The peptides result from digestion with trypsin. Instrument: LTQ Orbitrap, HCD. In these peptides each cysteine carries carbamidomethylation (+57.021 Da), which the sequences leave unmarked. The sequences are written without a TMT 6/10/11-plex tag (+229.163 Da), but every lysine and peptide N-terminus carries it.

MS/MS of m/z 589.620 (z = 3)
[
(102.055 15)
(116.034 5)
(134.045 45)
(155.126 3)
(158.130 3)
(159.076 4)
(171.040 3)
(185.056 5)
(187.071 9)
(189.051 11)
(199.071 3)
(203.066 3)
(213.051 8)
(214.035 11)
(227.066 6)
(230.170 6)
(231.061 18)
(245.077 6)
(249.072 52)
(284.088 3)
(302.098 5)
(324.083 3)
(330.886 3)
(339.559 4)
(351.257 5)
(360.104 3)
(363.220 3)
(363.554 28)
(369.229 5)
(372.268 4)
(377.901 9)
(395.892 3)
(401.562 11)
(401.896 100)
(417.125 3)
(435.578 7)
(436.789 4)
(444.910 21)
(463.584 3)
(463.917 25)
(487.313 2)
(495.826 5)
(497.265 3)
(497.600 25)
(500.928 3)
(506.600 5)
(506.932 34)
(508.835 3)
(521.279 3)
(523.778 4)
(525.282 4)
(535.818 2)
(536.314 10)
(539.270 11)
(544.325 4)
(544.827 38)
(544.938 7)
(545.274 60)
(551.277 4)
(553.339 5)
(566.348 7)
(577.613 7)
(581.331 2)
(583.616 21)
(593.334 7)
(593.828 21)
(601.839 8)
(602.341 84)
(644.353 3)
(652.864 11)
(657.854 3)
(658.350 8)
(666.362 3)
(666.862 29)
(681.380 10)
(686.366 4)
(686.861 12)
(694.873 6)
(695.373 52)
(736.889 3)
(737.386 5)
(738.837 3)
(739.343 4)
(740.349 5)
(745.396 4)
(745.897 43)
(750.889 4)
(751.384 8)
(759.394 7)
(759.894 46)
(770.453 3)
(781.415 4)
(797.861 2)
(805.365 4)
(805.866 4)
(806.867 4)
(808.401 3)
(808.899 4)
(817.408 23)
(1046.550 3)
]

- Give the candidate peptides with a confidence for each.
  KRETDDEGEDD
Estimated confidence: secure, 99%

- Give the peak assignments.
  602.34 [b(6) 2+], 695.37 [b(8) 2+], 249.07 [y(2)], 759.89 [b(9) 2+], 134.05 [y(1)], 544.83 [b(5) 2+], 666.86 [b(7) 2+], 817.41 [b(10) 2+], 593.83 [b(6)-NH3 2+], 583.62 [precursor-H2O 3+], 231.06 [y(2)-H2O], 102.06 [imm. E], 686.86 [b(8)-NH3 2+], 536.31 [b(5)-NH3 2+], 187.07 [EG internal], 658.35 [b(7)-NH3 2+], 751.38 [b(9)-NH3 2+], 593.33 [b(6)-H2O 2+], 245.08 [DE internal], 227.07 [DE-H2O internal], 230.17 [intact tag], 302.10 [DEG internal], 116.03 [y(1)-H2O], 159.08 [EG-CO internal], 436.79 [b(3) 2+], 808.90 [b(10)-NH3 2+], 750.89 [b(9)-H2O 2+], 372.27 [b(2) 2+], 686.37 [b(8)-H2O 2+], 808.40 [b(10)-H2O 2+], 417.13 [y(4)-H2O], 360.10 [y(3)-H2O], 284.09 [DEG-H2O internal], 657.85 [b(7)-H2O 2+], 535.82 [b(5)-H2O 2+], 487.31 [b(4) 2+]

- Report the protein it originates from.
  Acidic leucine-rich nuclear phosphoprotein 32 family member B (ANP32B, Q92688), residues 241 to 251.

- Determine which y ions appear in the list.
  y1 and y2.

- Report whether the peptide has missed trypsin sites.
  The missed-cleavage count is 2, with no cut after K1 and R2.

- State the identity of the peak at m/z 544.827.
  Ion b(5) 2+ is the peak at m/z 544.827: the first 5 residues (KRETD), charge 2+.